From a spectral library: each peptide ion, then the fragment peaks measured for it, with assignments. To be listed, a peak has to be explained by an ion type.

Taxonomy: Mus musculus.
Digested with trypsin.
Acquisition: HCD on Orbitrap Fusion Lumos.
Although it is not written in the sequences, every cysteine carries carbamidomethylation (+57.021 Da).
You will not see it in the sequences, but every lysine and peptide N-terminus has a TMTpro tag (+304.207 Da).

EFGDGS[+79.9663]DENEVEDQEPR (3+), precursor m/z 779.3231
120.081[8] = imm. F
175.119[25] = y1
216.098[7] = int. EN-CO
226.082[14] = int. EN-H2O
227.066[9] = int. DE-H2O
244.093[19] = int. EN
245.077[10] = int. DE
255.145[29] = y2-NH3
272.172[100] = y2
305.214[35] = whole tag
355.125[9] = int. ENE-H2O
373.135[8] = int. ENE
401.214[11] = y3
406.262[8] = a1
434.257[59] = b1
512.246[14] = y4-NH3
529.273[57] = y4
581.325[35] = b2
638.346[44] = b3
644.299[42] = y5
753.373[63] = b4
755.331[15] = y6-H2O
773.342[86] = y6
810.394[7] = b5
872.410[59] = y7
879.415[9] = b6-H3PO4
983.441[10] = y8-H2O
994.441[26] = b7-H3PO4
1001.451[15] = y8
1115.494[13] = y9
1123.486[15] = b8-H3PO4
Confidence in the match: 99%

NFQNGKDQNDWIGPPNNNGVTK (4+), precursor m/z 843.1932
120.081[12] = imm. F
155.081[14] = int. GP
159.092[13] = imm. W
212.103[6] = int. PN
305.214[24] = whole tag
309.156[8] = int. PPN
326.145[7] = int. PNN
419.257[28] = b1
423.199[8] = int. PPNN
451.320[62] = y1
552.367[100] = y2
566.325[12] = b2
614.335[9] = y9-NH3++
622.849[17] = y9++
649.377[6] = b6++
651.435[11] = y3
694.384[20] = b3
706.891[17] = b7++
707.387[18] = b7++ isotope
708.457[39] = y4
876.944[8] = b10-NH3++
885.454[39] = b10++
885.949[65] = b10++ isotope
969.985[8] = b11-NH3++
978.494[13] = b11++
978.988[26] = b11++ isotope
1035.034[12] = b12++
1063.540[8] = b13++
1064.043[16] = b13++ isotope
1147.641[8] = y8
Confidence in the match: 90%

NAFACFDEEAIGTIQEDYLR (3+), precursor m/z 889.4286
120.081[91] = imm. F
136.076[26] = imm. Y
175.119[35] = y1
215.139[16] = int. TI
217.082[18] = int. DE-CO
231.097[11] = int. EE-CO
232.075[11] = int. AC
241.082[48] = int. EE-H2O
245.077[38] = int. DE
259.092[51] = int. EE
263.102[14] = int. FD
305.214[38] = whole tag
355.125[15] = int. QED-H2O
373.135[17] = int. QED
419.257[29] = b1
423.133[29] = int. CFD
451.266[39] = y3
490.294[52] = b2
566.292[15] = y4
609.366[13] = a3
637.362[83] = b3
695.337[15] = y5
708.400[100] = b4
823.394[26] = y6
840.436[14] = a5
868.430[58] = b5
936.477[18] = y7
1015.495[16] = b6
1037.526[13] = y8
1076.535[17] = y9-H2O
1094.545[83] = y9
1130.526[23] = b7
1189.620[12] = y10-H2O
1207.630[24] = y10
1278.667[18] = y11
Confidence in the match: 99%

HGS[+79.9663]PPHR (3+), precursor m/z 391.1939
110.071[66] = imm. H
112.087[10] = imm. R-NH3
158.092[6] = y1-NH3
175.119[90] = y1
205.119[6] = y3++
207.124[5] = int. PH-CO
221.640[61] = b1++
235.119[19] = int. PH
250.151[10] = b2++
253.645[12] = y4++
284.662[31] = b3-H3PO4++
294.168[5] = y2-H2O
295.151[5] = y2-NH3
305.214[39] = whole tag
312.178[11] = y2
316.667[6] = y6-H3PO4++
333.189[11] = b4-H3PO4++
409.230[100] = y3
414.278[24] = a1
442.273[23] = b1
489.255[6] = y4-NH3
506.283[27] = y4
568.316[27] = b3-H3PO4
575.304[10] = y5-H3PO4
632.325[33] = y6-H3PO4
Confidence in the match: 99%

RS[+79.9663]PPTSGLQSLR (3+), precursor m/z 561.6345
175.119[27] = y1
216.098[6] = int. QS
231.161[23] = b1++
265.672[72] = b2-H3PO4++
288.203[11] = y2
305.214[37] = whole tag
314.660[50] = b2++
479.770[12] = y9++
503.293[9] = y4
528.296[43] = y10++
528.976[92] = precursor-H3PO4+++
530.336[52] = b2-H3PO4
534.263[8] = b7++
555.631[6] = precursor-H2O+++
590.806[9] = b8++
673.399[17] = y6
689.344[7] = b10-H2O++
760.431[24] = y7
861.478[23] = y8
958.531[31] = y9
1055.583[100] = y10
1124.603[8] = y11-H3PO4
Confidence in the match: 99%